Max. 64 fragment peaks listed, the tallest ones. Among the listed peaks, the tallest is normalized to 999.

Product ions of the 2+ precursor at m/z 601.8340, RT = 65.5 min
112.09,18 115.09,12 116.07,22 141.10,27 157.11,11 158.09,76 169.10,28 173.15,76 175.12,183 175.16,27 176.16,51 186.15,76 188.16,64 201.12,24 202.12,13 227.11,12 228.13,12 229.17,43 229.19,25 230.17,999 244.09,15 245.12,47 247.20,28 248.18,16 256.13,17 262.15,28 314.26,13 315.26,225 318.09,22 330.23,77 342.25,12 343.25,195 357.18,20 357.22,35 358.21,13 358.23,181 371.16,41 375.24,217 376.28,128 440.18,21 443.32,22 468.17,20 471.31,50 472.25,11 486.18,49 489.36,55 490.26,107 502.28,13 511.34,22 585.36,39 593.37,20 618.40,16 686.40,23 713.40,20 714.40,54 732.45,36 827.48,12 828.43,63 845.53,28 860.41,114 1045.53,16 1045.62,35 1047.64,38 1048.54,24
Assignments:
- cleaved tag, 230.17
- a1+, 315.26
- y3+, 375.24
- b1+, 343.25
- y1+, 175.12
- y8+, 860.41
- y4+, 490.26
- y1-NH3+, 158.09
- b6+, 828.43
- int. PASDD, 486.18
- y2-NH3+, 245.12
- int. PASD, 371.16
- y3-H2O+, 357.22
- y2+, 262.15
- int. SDD, 318.09
- b3+, 511.34
- b5+, 713.40
- imm(R-NH3), 112.09
- int. PAS, 256.13
- y3-NH3+, 358.21
- y4-H2O+, 472.25
- y1-H2O+, 157.11
Hits:
1. (tmt)-LPASDDISR (99%)
Elemental formula: C48[13C]4H88N13[15N]O18 | Precursor mass error: +2.4 ppm

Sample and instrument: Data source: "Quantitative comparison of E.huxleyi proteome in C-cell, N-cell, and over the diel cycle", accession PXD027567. This sample is of Emiliania huxleyi origin. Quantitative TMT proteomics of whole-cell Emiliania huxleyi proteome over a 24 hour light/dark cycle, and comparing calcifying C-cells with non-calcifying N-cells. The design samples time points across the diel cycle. The protease used was trypsin. Instrument = Q Exactive HF; fragmentation = HCD.